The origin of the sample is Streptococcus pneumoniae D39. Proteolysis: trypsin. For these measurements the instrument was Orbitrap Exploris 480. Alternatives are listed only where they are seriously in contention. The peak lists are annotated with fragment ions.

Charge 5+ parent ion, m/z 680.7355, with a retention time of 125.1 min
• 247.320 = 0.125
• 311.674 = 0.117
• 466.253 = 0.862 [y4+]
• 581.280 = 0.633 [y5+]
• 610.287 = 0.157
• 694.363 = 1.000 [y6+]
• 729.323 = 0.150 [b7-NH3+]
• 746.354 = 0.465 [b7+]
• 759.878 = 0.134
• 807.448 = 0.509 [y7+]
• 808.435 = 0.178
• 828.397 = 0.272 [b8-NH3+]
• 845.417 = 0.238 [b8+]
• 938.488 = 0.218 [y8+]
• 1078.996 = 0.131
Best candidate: ALQDNFGVVEGLMTTIHAYTGDQMILDGPHR, probability 90%
Elemental formula: C148H231N41O47S2
Theoretical neutral mass: 3398.6387 Da
Organism: Streptococcus pneumoniae